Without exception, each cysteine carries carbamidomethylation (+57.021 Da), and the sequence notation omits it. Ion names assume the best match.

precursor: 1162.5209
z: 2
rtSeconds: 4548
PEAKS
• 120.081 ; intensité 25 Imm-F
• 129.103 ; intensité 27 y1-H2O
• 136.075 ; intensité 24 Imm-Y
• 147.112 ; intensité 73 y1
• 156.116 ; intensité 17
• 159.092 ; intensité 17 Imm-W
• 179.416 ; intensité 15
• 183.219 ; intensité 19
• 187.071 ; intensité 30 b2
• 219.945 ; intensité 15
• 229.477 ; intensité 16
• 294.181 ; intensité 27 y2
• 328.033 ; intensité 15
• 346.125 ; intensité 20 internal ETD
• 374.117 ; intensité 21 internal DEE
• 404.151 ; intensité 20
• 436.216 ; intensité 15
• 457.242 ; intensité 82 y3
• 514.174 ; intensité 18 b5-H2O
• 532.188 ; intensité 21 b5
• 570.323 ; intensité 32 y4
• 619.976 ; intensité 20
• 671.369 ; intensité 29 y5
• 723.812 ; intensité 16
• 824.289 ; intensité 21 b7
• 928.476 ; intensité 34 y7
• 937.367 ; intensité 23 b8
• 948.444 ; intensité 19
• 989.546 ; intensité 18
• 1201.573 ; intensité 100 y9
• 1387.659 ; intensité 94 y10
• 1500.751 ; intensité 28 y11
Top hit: GETDEEYLWCIEQTLYFK
ID confidence: 0.99
Mods: only the fixed ones
Molecular formula: C106H150N22O35S
Calculated mass: 2323.0355 Da
Precursor mass error: -3.5 ppm
Explained intensity: 78%
Backbone bonds with an ion: 11 of 17

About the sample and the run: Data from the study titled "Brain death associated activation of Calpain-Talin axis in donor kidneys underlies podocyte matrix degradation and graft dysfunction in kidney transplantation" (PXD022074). The sample comes from Homo sapiens. The sample: run type: fraction series; material: kidney cortex biopsy, pooled; fraction: gel slice 15. The digest was prepared with trypsin. Spectra from Q Exactive HF.